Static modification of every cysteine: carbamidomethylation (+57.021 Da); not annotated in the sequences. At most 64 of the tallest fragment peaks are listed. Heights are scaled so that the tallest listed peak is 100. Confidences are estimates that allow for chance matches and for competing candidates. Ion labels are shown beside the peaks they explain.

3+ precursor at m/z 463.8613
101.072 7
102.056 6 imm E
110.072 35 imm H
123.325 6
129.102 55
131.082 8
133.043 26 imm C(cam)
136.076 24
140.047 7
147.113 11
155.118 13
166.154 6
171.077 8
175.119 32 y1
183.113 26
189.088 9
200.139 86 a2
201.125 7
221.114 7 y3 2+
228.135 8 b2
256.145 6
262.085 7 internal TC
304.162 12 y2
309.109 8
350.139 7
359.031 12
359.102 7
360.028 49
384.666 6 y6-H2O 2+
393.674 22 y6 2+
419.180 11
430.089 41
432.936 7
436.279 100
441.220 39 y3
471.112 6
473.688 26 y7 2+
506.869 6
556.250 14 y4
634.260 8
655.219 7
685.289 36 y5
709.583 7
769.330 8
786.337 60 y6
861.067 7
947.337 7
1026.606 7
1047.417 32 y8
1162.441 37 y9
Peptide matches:
- NLDTCTEDHER, probability 0.99
Theoretical neutral mass: 1388.5627 Da; Error: -0.4 ppm; Intensity explained: 50%; Bonds covered: 9 of 10; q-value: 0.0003; Precursor neutral mass: 1388.562 Da; Residues whose order the peaks leave open: N1-L2

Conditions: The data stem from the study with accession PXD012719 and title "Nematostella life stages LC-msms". Sample species: Nematostella vectensis. The sample was digested using trypsin. MS instrument: Q Exactive. The peak lists were processed by MaxQuant, which moves fragments of known charge to their 1+ m/z.